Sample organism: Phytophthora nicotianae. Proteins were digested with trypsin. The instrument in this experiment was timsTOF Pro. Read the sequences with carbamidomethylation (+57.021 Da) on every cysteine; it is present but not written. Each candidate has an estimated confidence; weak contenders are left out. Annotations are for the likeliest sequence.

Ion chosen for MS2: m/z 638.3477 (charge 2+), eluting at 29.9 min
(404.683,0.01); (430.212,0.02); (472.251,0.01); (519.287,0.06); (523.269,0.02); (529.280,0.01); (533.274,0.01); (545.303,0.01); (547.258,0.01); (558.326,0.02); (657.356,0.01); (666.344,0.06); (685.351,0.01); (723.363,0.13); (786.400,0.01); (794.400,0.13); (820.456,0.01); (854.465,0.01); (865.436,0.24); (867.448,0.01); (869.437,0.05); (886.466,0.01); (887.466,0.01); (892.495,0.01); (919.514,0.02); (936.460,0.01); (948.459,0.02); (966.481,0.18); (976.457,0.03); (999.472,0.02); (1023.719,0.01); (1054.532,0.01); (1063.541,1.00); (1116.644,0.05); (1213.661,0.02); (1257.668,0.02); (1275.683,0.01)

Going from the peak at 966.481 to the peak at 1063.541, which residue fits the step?
The match is proline (P): gap 97.060, residue mass 97.053.

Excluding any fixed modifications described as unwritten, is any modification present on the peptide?
Nope.

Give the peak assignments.
666.344 y5, 723.363 y6, 794.400 y7, 865.436 y8, 966.481 y9, 1063.541 y10, 523.269 y10-H2O++

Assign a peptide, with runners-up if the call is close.
VIPTAAGFGTWR (near certain)